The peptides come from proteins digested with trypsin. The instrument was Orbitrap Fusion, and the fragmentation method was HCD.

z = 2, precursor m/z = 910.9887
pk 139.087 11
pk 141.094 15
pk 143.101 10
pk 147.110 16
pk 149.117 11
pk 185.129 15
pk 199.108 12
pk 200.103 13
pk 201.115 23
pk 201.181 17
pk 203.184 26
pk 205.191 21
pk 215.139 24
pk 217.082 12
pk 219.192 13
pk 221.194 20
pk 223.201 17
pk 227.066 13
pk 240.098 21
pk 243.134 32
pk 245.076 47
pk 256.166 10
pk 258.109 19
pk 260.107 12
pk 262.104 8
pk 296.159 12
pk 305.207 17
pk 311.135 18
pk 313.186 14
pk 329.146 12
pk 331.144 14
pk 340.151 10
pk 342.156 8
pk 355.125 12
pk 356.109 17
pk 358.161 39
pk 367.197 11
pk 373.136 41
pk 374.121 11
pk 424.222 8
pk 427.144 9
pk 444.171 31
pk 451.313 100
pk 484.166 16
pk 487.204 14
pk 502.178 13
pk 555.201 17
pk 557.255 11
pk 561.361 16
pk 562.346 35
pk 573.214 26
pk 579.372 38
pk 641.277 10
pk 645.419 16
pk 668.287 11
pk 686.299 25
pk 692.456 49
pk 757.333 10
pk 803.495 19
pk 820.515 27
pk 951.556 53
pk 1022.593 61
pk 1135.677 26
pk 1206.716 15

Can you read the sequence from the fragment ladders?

From precursor m/z 910.9887 and charge 2+, the neutral mass comes to 1819.963 Da.

Series: y; read from: C-terminus; start: water plus a proton (19.018):
y1 451.313: +432.295 = K(+304.21)
y2 579.372: +128.059 = Q
y3 692.456: +113.084 = L/I
y4 820.515: +128.059 = Q
y5 951.556: +131.041 = M
y6 1022.593: +71.037 = A
y7 1135.677: +113.084 = L/I
y8 1206.716: +71.039 = A
MH+ - last y ion: 614.25 = residues not identified by this step

Reading the b ions from the N-terminus, with a proton (1.007) as the start:
b2 243.134: +242.127 = possibly E + L/I
b3 358.161: +115.027 = D
b4 487.204: +129.043 = E
b6 686.299: +199.095 = possibly A + Q

Between the cleavages of b 487.204 and y 1206.716, by the precursor mass: 128.06 = Q

Reading, N- to C-terminus: [242.127 Da]DEQALAMQLQK(itraq8) (unresolved stretches are given as masses). Read L as L or I.

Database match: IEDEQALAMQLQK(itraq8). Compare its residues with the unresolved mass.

242.127 Da is IE, whose residues add up to 242.127.
Calculated mass 1819.966 Da; observed 1819.963 Da.

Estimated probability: 0.99
Marked peaks: 185.129 [internal-AL], 200.103 [internal-QA], 215.139 [a2], 217.082 [internal-ED-CO], 227.066 [internal-ED-H2O], 240.098 [internal-EQ-H2O], 243.134 [b2], 245.076 [internal-ED], 256.166 [internal-ALA], 258.109 [internal-EQ], 260.107 [internal-MQ], 311.135 [internal-EQA-H2O], 313.186 [internal-QAL], 329.146 [internal-EQA], 331.144 [internal-AMQ], 340.151 [b3-H2O], 355.125 [internal-DEQ-H2O], 356.109 [internal-EDE-H2O], 358.161 [b3], 373.136 [internal-DEQ], 374.121 [internal-EDE], 444.171 [internal-DEQA], 451.313 [y1], 487.204 [b4], 502.178 [internal-EDEQ], 561.361 [y2-H2O], 562.346 [y2-NH3], 579.372 [y2], 668.287 [b6-H2O], 686.299 [b6], 692.456 [y3], 803.495 [y4-NH3], 820.515 [y4], 951.556 [y5], 1022.593 [y6], 1135.677 [y7], 1206.716 [y8]